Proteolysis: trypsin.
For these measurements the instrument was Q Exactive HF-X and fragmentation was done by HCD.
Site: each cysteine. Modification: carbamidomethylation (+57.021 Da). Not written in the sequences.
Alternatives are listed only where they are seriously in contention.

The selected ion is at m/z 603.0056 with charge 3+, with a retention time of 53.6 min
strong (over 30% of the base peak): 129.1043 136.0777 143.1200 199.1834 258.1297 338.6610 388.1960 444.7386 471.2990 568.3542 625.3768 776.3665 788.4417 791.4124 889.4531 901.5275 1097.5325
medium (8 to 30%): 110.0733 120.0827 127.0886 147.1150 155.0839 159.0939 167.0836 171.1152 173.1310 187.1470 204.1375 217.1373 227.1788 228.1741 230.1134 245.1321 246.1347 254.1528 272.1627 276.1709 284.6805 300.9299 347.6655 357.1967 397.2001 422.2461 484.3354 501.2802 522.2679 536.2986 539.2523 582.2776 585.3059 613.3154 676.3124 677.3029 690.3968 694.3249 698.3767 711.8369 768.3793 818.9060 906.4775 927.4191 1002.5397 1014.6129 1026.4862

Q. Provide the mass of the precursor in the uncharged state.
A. Multiplying (m/z − 1.00728) by 3 gives a neutral mass of 1805.995 Da.

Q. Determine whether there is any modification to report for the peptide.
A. No modifications to list.

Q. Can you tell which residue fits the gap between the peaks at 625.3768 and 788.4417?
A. Difference 163.0649, in line with tyrosine (Y) (residue mass 163.0633).

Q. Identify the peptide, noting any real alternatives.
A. QEALDHVLLYGPPGLGK (almost certain, 99%)

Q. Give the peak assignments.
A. 110.07 immonium H | 127.09 internal GP-CO | 129.10 y_1-H2O | 136.08 immonium Y | 143.12 internal GL-CO | 147.12 y_1 | 155.08 internal GP | 171.12 internal GL | 199.18 internal LL-CO | 204.14 y_2 | 227.18 internal LL | 284.68 y_6++ | 338.66 b_6-H2O++ | 347.67 b_6++ | 388.20 b_7-H2O++ | 397.20 b_7++ | 422.25 internal PPGLG | 444.74 b_8-H2O++ | 471.30 y_5 | 501.28 b_9-H2O++ | 539.25 b_5-H2O | 568.35 y_6 | 625.38 y_7 | 676.31 b_6-H2O | 677.30 b_6-NH3 | 694.32 b_6 | 776.37 b_7-NH3 | 788.44 y_8 | 889.45 b_8-NH3 | 901.53 y_9 | 906.48 b_8 | 1002.54 b_9-NH3 | 1014.61 y_10

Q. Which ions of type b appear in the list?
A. b6, b7 and b8.